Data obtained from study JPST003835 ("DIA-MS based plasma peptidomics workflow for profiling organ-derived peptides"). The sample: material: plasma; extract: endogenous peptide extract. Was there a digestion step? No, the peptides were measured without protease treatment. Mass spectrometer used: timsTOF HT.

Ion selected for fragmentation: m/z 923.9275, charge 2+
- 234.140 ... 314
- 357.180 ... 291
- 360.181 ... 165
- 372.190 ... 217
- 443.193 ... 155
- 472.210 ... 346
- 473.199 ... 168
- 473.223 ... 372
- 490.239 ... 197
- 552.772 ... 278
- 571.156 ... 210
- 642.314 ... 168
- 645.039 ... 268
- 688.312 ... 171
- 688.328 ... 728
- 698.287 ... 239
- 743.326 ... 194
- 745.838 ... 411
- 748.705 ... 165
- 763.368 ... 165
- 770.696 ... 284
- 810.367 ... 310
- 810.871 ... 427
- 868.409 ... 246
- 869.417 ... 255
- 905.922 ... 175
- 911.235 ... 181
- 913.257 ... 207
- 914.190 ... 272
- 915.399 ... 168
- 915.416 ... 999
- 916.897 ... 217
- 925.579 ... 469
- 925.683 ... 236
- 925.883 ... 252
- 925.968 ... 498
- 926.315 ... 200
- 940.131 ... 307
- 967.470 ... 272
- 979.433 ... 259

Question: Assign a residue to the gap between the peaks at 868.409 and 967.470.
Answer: Taking the difference yields 99.061, in agreement with valine (V), residue mass 99.068.

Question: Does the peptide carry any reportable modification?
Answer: No, none.

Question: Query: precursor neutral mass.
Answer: 1845.840 Da. Working: subtract the proton mass 1.00728 from the m/z, then multiply by 2.

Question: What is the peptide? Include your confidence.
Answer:
  NIEDPSSHVPEFSSSSK (0.99)

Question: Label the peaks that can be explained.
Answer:
mz,ion
234.140,y2+
642.314,y6+
868.409,y8+
967.470,y9+
552.772,y10++
688.328,y13++
745.838,y14++
810.367,y15++
357.180,b3+
472.210,b4+
743.326,b7+
979.433,b9+
915.416,precursor-NH3++
810.871,y15++ iso1
869.417,y8+ iso1

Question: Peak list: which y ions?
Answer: y2, y6, y8, y9, y10, y13, y14 and y15.

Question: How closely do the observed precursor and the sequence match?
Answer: The theoretical value, m/z 923.9263, yields a relative error of +1.3 ppm.

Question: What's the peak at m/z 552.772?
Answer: m/z 552.772 represents y10++, namely the last 10 residues (HVPEFSSSSK), charge 2+.

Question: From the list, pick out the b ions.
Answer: b3, b4, b7 and b9.